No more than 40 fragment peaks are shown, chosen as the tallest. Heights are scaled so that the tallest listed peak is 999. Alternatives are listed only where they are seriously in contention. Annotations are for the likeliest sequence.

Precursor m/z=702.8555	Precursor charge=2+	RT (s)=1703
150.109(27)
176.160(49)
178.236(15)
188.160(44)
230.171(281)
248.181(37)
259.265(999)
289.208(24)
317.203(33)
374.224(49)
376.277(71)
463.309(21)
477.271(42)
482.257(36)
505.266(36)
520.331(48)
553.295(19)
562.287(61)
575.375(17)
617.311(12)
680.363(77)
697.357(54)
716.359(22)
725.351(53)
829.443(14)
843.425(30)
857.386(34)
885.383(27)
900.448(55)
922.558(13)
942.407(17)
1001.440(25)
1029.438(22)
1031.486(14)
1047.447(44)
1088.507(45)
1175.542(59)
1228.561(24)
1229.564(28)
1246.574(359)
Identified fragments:
mz,ion
376.277,y1 +K[+229.1629]
463.309,y2 +S
520.331,y3 +G
680.363,y4 +C[+57.0215]
843.425,y5 +Y
900.448,y6 +G
1031.486,y7 +M
1088.507,y8 +G
317.203,b1 +[+229.1629]-S
374.224,b2 +G
505.266,b3 +M
562.287,b4 +G
725.351,b5 +Y
885.383,b6 +C[+57.0215]
942.407,b7 +G
1029.438,b8 +S
289.208,a1
477.271,a3
697.357,a5
857.386,a6
1001.440,a8
230.171,cleaved tag
Potential peptides:
1. [+229.1629]-SGMGYC[+57.0215]GSK[+229.1629]: confident
Modified residues: a TMT 6/10/11-plex tag on the N-terminus, carbamidomethylation on C6 and a TMT 6/10/11-plex tag on K9 | Monoisotopic mass: 1403.6943 Da | Explained intensity: 38% | Bond coverage: 8 of 8 | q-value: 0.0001 | Observed mass: 1403.696 Da | Stretches of unproven order: none

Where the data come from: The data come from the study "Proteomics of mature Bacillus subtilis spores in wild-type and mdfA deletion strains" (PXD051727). Source species: Bacillus subtilis PY79. Conditions of this sample: strain: PY79; material: mature spores; extract: high pH reversed-phase peptide fraction; fraction: 4. The proteins underwent trypsin digestion. The spectra were recorded on Orbitrap Fusion.